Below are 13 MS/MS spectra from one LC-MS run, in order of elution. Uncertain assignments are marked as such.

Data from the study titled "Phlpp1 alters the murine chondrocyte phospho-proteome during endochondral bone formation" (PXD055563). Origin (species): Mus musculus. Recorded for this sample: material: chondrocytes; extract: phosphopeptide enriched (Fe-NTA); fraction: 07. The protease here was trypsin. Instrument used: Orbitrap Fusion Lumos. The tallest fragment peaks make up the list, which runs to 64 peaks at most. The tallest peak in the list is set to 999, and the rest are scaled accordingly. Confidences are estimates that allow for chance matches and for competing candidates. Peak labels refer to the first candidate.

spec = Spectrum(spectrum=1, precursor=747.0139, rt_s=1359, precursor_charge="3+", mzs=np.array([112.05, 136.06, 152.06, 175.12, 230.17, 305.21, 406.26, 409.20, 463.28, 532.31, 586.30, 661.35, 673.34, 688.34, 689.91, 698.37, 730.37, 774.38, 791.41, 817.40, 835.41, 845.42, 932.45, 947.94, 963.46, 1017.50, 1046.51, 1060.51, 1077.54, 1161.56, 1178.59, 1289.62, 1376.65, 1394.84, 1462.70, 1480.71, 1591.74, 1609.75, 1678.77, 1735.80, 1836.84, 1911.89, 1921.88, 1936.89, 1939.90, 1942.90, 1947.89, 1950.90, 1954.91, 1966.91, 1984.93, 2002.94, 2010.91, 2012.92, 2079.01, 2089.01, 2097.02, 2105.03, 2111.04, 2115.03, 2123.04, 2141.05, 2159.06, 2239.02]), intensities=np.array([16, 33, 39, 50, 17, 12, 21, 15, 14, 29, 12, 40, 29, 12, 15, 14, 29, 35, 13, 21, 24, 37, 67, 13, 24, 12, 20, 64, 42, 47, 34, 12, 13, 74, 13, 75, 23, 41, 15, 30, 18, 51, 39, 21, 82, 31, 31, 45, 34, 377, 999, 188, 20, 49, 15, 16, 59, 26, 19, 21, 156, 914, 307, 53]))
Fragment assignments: y1 175.12; y7 791.41; y11 1077.54; y12 1178.59; y15 1480.71; y16 1609.75; b1 406.26; b2 463.28; y5-NH3 586.30; y6-NH3 673.34; y7-NH3 774.38; y8-NH3 845.42; y9-NH3 932.45; y11-NH3 1060.51; y12-NH3 1161.56; y13-NH3 1289.62; y14-NH3 1376.65; y14-H2O(2+) 688.34; y15-H2O 1462.70; y16-H2O 1591.74; y17-H3PO4 1678.77; y18-H3PO4 1735.80; b3-H3PO4 532.31; b4-H3PO4 661.35; b6-H3PO4 835.41; precursor 2239.02; tag ion 305.21
Peptide call: [TMTpro]-TGS[Phospho]ESSQTGASATSGRNTR - 90%
Elemental formula: C77[13C]7H145N28[15N]2O39P
Error: +0.0 ppm
Source protein: Eukaryotic translation initiation factor 4B (Eif4b, Q8BGD9)
Neutral mass: 2238.020 Da
Residues whose order the peaks leave open: S5-Q7, G9-A12, T13-T18

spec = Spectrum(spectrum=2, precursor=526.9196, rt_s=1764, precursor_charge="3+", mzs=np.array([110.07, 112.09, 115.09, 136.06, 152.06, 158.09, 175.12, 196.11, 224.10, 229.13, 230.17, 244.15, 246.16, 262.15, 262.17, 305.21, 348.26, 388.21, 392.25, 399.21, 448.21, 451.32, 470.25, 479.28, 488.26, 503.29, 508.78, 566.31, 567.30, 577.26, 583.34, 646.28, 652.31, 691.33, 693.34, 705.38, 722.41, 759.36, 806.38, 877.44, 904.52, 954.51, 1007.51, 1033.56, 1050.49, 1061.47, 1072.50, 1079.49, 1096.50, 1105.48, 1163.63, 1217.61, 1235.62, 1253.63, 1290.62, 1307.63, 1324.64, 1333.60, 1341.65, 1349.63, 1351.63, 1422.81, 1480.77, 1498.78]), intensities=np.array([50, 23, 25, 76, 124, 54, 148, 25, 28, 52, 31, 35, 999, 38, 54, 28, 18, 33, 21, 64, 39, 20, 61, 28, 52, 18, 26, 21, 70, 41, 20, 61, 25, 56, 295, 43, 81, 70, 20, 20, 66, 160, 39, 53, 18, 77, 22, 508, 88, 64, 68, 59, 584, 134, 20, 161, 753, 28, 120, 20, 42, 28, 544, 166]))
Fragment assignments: y1 175.12; y2 246.16; y4 448.21; y5 577.26; b1 392.25; b2 479.28; b3 566.31; b4 722.41; b9 1333.60; y1-NH3 158.09; y2-NH3 229.13; y6-H3PO4 646.28; y7-H3PO4 759.36; b4-NH3 705.38; b6-H3PO4 904.52; b7-H3PO4 1033.56; b9-H3PO4 1235.62; imm(R-NH3) 112.09; tag ion 305.21
Peptide call: [TMTpro]-SSSRLS[Phospho]ESDAR - 99%
Elemental formula: C53[13C]7H105N18[15N]2O27P
Error: -0.1 ppm
Source protein: Pleckstrin homology domain-containing family H member 2 (Plekhh2, Q8C115)
Neutral mass: 1577.737 Da
Residues whose order the peaks leave open: L5-S6, S8-D9

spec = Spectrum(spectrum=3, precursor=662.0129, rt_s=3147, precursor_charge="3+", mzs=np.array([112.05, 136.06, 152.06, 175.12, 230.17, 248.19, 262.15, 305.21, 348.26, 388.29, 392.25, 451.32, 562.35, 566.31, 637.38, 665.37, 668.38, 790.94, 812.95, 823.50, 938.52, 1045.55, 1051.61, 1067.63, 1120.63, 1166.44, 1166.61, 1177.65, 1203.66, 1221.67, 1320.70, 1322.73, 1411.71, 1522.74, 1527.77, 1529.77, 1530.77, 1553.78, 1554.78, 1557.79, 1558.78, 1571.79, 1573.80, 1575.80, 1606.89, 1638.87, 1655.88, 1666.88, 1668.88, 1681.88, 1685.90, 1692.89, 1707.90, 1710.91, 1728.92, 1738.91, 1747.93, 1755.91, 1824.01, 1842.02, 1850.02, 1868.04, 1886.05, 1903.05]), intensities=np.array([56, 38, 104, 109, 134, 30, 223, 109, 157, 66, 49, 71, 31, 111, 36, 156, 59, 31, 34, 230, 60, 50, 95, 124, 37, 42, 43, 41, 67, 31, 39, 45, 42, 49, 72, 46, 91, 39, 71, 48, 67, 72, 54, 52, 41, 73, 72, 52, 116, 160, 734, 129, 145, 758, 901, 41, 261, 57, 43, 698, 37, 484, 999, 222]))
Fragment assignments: y1 175.12; y2 262.15; y4 823.50; y5 938.52; y6 1051.61; b1 392.25; b3 566.31; b4 665.37; y7-H3PO4 1120.63; y8-H3PO4 1221.67; b10-H3PO4(2+) 812.95; a4 637.38; tag ion 305.21
Peptide call: [TMTpro]-SSSVTS[Phospho]IDK[TMTpro]ESR - 75% or [TMTpro]-SSSVT[Phospho]SIDK[TMTpro]ESR - 15%
Source protein: Syntaxin-binding protein 5 (Stxbp5, Q8K400)
Neutral mass: 1983.017 Da

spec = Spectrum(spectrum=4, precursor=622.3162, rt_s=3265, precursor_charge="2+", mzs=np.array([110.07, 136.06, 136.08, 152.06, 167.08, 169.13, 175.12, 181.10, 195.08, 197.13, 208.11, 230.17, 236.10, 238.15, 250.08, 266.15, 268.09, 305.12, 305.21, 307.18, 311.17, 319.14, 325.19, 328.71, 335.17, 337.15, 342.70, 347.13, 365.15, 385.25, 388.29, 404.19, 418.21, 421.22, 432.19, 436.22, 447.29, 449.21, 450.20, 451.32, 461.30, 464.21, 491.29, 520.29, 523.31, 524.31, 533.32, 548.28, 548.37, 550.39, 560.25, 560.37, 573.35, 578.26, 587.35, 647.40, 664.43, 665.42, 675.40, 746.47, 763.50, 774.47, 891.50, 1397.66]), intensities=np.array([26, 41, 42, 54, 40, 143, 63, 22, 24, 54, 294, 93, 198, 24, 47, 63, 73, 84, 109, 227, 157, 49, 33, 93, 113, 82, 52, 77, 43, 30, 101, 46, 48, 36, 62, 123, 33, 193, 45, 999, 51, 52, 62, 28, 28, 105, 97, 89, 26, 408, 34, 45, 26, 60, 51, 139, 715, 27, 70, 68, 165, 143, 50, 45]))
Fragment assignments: y1 451.32; y2 550.39; y3 664.43; y4 763.50; y3-NH3 647.40; y4-NH3 746.47; int. PVN 311.17; tag ion 305.21
Peptide call: [Acetyl]-SSS[Phospho]PVNVK[TMTpro] - 75% or [Acetyl]-SS[Phospho]SPVNVK[TMTpro] - 15% or [Acetyl]-S[Phospho]SSPVNVK[TMTpro] - 5%
Source protein: Heterogeneous nuclear ribonucleoprotein U (Hnrnpu, Q8VEK3)
Neutral mass: 1242.618 Da

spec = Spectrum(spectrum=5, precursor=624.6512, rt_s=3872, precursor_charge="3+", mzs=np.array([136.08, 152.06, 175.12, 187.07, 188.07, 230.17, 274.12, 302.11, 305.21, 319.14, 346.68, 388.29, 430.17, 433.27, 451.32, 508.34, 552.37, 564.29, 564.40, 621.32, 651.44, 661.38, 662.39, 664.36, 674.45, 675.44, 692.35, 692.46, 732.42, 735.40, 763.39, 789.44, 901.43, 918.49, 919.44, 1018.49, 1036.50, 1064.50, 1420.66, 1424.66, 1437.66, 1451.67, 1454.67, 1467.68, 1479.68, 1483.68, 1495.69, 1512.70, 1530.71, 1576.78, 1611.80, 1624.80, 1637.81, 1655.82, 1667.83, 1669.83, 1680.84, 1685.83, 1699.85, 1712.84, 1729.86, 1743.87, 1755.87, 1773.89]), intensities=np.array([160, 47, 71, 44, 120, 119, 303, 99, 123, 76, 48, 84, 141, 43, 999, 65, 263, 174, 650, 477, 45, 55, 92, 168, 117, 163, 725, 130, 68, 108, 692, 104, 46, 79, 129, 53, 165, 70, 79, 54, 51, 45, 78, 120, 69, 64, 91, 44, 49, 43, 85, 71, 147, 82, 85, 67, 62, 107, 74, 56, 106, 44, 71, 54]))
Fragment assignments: y1 451.32; y2 564.40; y3 692.46; b3 564.29; b4 621.32; b5 692.35; b6 763.39; y3-H2O 674.45; y3-NH3 675.44; b8-H3PO4 919.44; a5 664.36; a6 735.40; imm(Y) 136.08; tag ion 305.21
Peptide call: [TMTpro]-GSDGAASS[Phospho]YQLK[TMTpro] - 50% or [TMTpro]-GSDGAAS[Phospho]SYQLK[TMTpro] - 35% or [TMTpro]-GSDGAASSY[Phospho]QLK[TMTpro] - 10%
Source protein: Dynactin subunit 1 (Dctn1, O08788)
Neutral mass: 1870.932 Da
Apparently also in the isolation window: [TMTpro]-QLDAGEEATVTK[TMTpro], charge 3, m/z 624.02; its peaks: y2 552.37; y3 651.44; b3 661.38; b4 732.42; b5 789.44; b6 918.49

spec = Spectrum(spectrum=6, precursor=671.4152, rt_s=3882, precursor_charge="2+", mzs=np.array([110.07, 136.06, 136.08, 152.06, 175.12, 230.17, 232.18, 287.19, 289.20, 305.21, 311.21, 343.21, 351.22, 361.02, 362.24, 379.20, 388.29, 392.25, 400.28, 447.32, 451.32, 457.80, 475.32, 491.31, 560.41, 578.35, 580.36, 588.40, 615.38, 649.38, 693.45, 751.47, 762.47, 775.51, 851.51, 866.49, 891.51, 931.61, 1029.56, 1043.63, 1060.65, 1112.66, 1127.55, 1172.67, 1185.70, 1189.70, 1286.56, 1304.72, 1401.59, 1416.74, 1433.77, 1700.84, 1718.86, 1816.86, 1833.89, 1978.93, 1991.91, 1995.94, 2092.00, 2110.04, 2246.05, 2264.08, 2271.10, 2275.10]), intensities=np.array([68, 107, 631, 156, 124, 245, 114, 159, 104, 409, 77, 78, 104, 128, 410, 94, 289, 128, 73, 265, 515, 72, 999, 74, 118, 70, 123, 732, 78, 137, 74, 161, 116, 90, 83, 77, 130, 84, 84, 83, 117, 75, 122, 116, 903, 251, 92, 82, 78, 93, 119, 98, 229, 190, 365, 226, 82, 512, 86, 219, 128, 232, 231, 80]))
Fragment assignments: y1 451.32; y2 580.36; y3 693.45; y5 851.51; b1 392.25; b2 491.31; b3 578.35; b4 649.38; b5 762.47; b6 891.51; tag ion 305.21
Peptide call: [TMTpro]-SVSALEK[TMTpro] - 90%
Elemental formula: C47[13C]14H106N10[15N]4O18
Error: -0.2 ppm
Neutral mass: 1340.816 Da
Residues whose order the peaks leave open: none

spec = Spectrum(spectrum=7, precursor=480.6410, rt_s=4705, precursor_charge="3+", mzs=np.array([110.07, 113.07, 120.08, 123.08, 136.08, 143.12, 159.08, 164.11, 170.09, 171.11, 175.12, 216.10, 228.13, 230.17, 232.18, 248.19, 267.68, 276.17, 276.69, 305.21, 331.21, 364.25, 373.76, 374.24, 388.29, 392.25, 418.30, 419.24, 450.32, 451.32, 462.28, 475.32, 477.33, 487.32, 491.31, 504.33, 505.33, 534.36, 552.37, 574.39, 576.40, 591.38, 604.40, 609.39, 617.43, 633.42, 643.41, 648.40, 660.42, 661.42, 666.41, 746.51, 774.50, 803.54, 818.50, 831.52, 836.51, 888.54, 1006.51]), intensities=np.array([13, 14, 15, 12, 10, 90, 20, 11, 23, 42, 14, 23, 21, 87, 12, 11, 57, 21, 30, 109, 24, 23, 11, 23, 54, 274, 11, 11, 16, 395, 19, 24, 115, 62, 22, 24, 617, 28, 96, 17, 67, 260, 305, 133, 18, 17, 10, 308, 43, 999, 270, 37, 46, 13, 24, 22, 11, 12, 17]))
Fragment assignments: y1 451.32; y2 552.37; y2(2+) 276.69; y3 609.39; y4 666.41; y6 836.51; b1 392.25; b2 505.33; b3 604.40; b4 661.42; b5 774.50; b6 831.52; b7 888.54; y2-H2O 534.36; y2-H2O(2+) 267.68; y3-H2O 591.38; y4-H2O 648.40; y6-H2O 818.50; b2-H2O 487.32; b4-H2O 643.41; a1 364.25; a2 477.33; a3 576.40; a4 633.42; a5 746.51; int. GL-CO 143.12; int. GT 159.08; int. GL 171.11; int. GGT 216.10; int. GLG 228.13; tag ion 305.21
Peptide call: [TMTpro]-SLVGLGGTK[TMTpro] - 99%
Elemental formula: C52[13C]14H116N12[15N]4O18
Error: +0.5 ppm
Source protein: Keratin, type II cytoskeletal 2 epidermal (KRT2, P35908)
Neutral mass: 1438.901 Da
Residues whose order the peaks leave open: none

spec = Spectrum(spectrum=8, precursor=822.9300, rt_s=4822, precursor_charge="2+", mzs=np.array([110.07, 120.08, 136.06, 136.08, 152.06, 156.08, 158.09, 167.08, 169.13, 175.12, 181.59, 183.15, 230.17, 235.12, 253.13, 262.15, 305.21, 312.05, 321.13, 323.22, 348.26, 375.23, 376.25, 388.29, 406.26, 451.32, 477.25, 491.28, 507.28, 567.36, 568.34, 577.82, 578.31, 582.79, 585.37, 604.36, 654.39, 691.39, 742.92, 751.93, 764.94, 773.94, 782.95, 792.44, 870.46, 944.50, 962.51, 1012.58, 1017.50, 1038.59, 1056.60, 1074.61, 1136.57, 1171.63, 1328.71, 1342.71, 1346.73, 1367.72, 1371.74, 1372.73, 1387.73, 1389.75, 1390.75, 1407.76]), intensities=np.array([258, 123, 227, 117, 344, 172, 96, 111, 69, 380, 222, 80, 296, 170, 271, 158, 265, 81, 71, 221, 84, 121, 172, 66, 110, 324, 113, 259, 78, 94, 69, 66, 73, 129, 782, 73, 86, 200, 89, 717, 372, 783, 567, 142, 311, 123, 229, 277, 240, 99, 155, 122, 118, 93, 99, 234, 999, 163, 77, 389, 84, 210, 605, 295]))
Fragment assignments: y1 175.12; y2 262.15; y3 375.23; y5 585.37; b1 376.25; b2 491.28; b3 578.31; b4 691.39; b5 792.44; y1-NH3 158.09; y5-H2O 567.36; y5-NH3 568.34; y6-H3PO4 654.39; y10-H3PO4 1056.60; y10-H2O 1136.57; y11-H3PO4 1171.63; b7-H3PO4 962.51; a1 348.26; precursor-H3PO4(2+) 773.94; tag ion 305.21
Peptide call: [TMTpro]-ADSLTTS[Phospho]PILSR - 95%
Elemental formula: C61[13C]7H119N16[15N]2O26P
Error: -0.1 ppm
Source protein: Protein inturned (Intu, Q059U7)
Neutral mass: 1643.845 Da
Residues whose order the peaks leave open: T6-S7, P8-I9

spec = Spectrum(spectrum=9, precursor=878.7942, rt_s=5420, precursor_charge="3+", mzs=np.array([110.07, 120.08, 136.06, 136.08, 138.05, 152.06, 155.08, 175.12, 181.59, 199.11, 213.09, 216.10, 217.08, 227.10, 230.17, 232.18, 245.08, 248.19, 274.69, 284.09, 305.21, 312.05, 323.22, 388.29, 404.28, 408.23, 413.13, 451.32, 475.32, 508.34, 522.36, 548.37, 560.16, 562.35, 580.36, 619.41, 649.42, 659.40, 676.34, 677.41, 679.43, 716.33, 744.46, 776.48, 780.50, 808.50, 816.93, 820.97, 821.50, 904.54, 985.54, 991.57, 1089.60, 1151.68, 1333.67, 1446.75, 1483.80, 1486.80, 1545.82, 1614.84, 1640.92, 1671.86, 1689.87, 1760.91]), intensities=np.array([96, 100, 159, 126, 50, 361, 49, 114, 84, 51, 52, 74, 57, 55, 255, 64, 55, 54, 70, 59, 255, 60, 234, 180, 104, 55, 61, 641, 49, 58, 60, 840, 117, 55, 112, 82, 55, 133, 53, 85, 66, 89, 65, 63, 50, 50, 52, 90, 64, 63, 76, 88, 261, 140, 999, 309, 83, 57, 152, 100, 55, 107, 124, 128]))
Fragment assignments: y1 451.32; y2 548.37; y2(2+) 274.69; y3 677.41; y4 776.48; y6 904.54; y7 991.57; b4 808.50; b9(2+) 716.33; y3-H2O 659.40; b7-H3PO4 1089.60; b9-H3PO4 1333.67; b10-H3PO4 1446.75; b11-H3PO4 1545.82; b12-H3PO4(2+) 816.93; b13-H3PO4 1689.87; b14-H3PO4 1760.91; a4 780.50; int. EP-CO 199.11; int. SGA 216.10; int. DE-CO 217.08; int. EP 227.10; int. DE 245.08; imm(F) 120.08; tag ion 305.21
Peptide call: [TMTpro]-RVTFPS[Phospho]DEDIVSGAVEPK[TMTpro] - 98%
Elemental formula: C101[13C]14H187N24[15N]4O39P
Error: +0.3 ppm
Source protein: Protein phosphatase 1 regulatory subunit 37 (Ppp1r37, Q8BKR5)
Neutral mass: 2633.361 Da
Residues whose order the peaks leave open: R1-F4, P5-D9, I10-V11, G13-A14

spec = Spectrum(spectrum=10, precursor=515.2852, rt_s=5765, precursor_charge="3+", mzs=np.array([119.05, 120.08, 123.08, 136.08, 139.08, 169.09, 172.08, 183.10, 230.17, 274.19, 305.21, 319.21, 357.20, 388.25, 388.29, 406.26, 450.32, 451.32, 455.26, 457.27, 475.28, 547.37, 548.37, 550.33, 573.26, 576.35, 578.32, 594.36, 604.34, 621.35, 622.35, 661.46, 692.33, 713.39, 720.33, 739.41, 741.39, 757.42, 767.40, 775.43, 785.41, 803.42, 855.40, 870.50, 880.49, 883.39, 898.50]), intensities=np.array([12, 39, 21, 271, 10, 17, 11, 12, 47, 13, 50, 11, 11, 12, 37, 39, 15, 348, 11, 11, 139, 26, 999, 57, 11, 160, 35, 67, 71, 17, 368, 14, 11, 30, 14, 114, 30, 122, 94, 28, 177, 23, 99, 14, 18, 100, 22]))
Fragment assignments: y1 451.32; y2 548.37; y3 661.46; b1 406.26; b2 573.26; b3 720.33; b4 883.39; b2-H3PO4 475.28; b3-H3PO4 622.35; b4-H3PO4 785.41; b5-H3PO4 898.50; a3 692.33; a4 855.40; imm(F) 120.08; imm(Y) 136.08; tag ion 305.21
Peptide call: [TMTpro]-TS[Phospho]FYLPK[TMTpro] - 98%
Elemental formula: C58[13C]14H113N10[15N]4O20P
Error: -0.4 ppm
Source protein: Ras association domain-containing protein 1 (Rassf1, Q99MK9)
Neutral mass: 1542.834 Da
Residues whose order the peaks leave open: none

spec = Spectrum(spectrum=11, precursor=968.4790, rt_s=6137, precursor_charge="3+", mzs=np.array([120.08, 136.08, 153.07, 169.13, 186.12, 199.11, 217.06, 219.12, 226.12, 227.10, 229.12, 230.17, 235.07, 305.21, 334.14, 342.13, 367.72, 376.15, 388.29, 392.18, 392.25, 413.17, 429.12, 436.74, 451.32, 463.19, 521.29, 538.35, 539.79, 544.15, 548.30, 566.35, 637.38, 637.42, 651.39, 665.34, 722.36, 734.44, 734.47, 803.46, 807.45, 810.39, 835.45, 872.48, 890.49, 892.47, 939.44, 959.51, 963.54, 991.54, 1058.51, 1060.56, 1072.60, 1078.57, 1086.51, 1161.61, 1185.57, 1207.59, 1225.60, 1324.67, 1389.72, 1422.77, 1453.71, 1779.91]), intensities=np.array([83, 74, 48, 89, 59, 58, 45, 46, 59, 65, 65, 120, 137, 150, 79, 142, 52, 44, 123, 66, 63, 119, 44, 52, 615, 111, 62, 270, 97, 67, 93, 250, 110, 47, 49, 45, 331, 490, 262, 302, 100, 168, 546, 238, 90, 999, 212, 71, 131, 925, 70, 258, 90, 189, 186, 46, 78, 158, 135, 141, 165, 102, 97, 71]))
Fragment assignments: y1 451.32; y2 566.35; y3 637.38; y4 734.44; y4(2+) 367.72; b1 392.25; b2 521.29; b4 665.34; b5 722.36; b6 835.45; b7 892.47; b8 991.54; b9 1078.57; b10 1225.60; b11 1324.67; b12 1453.71; y5-H3PO4 803.46; y6-H3PO4 890.49; b9-H2O 1060.56; b10-CH4SO 1161.61; b10-H2O 1207.59; b12-CH4SO 1389.72; a6 807.45; a8 963.54; int. SM[Oxidation]-H2O 217.06; int. VE 229.12; int. SM[Oxidation] 235.07; int. VSM[Oxidation] 334.14; int. M[Oxidation]VE 376.15; int. VEY 392.18; int. SM[Oxidation]VE 463.19; imm(Y) 136.08; tag ion 305.21
Peptide call: [TMTpro]-SESGGLGVSM[Oxidation]VEYVLSSS[Phospho]PADK[TMTpro] - 90% or [TMTpro]-SESGGLGVSM[Oxidation]VEYVLSS[Phospho]SPADK[TMTpro] - 5%
Elemental formula: C109[13C]14H202N25[15N]4O46PS
Error: -0.6 ppm
Source protein: Pumilio homolog 2 (Pum2, Q80U58)
Neutral mass: 2902.415 Da
Residues whose order the peaks leave open: S3-G4, Y13-S18

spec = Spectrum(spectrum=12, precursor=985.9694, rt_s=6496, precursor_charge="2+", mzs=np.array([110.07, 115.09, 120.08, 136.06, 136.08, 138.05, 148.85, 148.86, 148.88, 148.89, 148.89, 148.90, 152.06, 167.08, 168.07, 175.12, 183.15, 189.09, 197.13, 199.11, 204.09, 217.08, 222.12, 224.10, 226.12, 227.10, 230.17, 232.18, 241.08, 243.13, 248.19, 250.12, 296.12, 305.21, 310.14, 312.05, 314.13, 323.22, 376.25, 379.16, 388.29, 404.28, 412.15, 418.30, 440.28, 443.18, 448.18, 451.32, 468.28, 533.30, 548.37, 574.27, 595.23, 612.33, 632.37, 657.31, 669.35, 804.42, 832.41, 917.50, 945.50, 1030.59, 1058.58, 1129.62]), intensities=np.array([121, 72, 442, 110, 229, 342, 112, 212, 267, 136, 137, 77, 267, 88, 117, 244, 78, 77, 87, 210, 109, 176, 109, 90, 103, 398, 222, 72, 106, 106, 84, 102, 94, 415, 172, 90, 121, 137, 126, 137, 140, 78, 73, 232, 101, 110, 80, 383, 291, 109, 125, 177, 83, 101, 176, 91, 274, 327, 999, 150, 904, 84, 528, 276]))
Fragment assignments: y5 574.27; b1 468.28; b3 612.33; b4 669.35; b5 832.41; b6 945.50; b7 1058.58; b8 1129.62; y2-H2O 243.13; y6-H3PO4 657.31; a1 440.28; a5 804.42; a6 917.50; a7 1030.59; int. PES-H2O 296.12; int. PES 314.13; int. PESE 443.18; imm(Y) 136.08; tag ion 305.21
Peptide call: [TMTpro]-YGSGYLLAST[Phospho]PESEL - 90% or [TMTpro]-YGSGYLLAS[Phospho]TPESEL - 5%
Elemental formula: C79[13C]7H133N16[15N]2O32P
Error: -0.2 ppm
Source protein: Sodium-dependent neutral amino acid transporter SLC6A17 (Slc6a17, Q8BJI1)
Neutral mass: 1969.924 Da
Residues whose order the peaks leave open: G2-S3, S9-T10, P11-L15

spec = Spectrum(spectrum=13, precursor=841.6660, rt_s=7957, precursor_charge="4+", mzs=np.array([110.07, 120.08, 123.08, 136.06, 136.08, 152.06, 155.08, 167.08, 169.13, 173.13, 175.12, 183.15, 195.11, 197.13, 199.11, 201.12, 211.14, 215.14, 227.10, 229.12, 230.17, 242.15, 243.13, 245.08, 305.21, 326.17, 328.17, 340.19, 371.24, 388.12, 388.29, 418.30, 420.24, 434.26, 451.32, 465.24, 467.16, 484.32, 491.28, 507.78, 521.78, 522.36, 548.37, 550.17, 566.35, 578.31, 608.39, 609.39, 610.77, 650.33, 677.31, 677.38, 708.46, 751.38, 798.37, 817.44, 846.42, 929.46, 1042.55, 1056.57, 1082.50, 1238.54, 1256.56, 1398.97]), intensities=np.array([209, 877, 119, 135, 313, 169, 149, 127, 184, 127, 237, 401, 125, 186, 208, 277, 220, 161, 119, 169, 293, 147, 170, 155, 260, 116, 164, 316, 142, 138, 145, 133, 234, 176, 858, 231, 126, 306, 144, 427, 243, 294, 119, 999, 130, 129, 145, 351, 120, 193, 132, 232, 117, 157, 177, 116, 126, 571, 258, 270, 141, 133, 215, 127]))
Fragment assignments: y1 451.32; y2 522.36; y3 609.39; y4 708.46; b1 434.26; b3 650.33; b4 751.38; b7-H2O 1082.50; b9-H3PO4 1256.56; int. PIE 340.19; imm(F) 120.08; tag ion 305.21
Peptide call: [TMTpro]-ESETFSDSS[Phospho]PIEIIDEFPTFVSAK[TMTpro] - 40% or [TMTpro]-ESETFS[Phospho]DSSPIEIIDEFPTFVSAK[TMTpro] - 30% or [TMTpro]-ESETFSDS[Phospho]SPIEIIDEFPTFVSAK[TMTpro] - 15%
Source protein: Reticulon-4 (Rtn4, Q99P72)
Neutral mass: 3362.635 Da